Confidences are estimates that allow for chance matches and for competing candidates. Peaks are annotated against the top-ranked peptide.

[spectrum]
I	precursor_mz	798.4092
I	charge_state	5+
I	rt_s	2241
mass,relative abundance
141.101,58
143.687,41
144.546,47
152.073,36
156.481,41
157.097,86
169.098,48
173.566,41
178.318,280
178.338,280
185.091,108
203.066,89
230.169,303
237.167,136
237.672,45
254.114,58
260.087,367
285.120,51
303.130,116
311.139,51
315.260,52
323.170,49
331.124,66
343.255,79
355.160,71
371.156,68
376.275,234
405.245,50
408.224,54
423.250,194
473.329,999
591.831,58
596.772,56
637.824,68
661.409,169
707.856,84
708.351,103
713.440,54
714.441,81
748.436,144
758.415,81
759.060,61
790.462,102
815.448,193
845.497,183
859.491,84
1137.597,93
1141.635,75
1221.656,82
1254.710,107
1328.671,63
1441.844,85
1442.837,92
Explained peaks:
mz,ion
376.275,y(1)+
473.329,y(2)+
237.167,y(2)++
661.409,y(4)+
748.436,y(5)+
845.497,y(6)+
423.250,y(6)++
203.066,b(2)+
260.087,b(3)+
331.124,b(4)+
303.130,a(4)+
141.101,int(AP-CO)
157.097,int(PS-CO)
169.098,int(AP)
185.091,int(PS)
371.156,int(PASD)
815.448,int(PASDSK(+229.16))
230.169,tag ion
Top hit: SDGAPASDSK(+229.16)PGSSEAAPSSK(+229.16)ETPAATEAPSSTPK(+229.16)
P(correct): 60%

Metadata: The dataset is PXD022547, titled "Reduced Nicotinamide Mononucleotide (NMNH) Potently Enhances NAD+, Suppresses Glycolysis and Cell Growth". Derived from Homo sapiens. The sample: material: cultured cells. Proteins were subjected to digestion with trypsin. These are HCD spectra acquired on Orbitrap Fusion Lumos.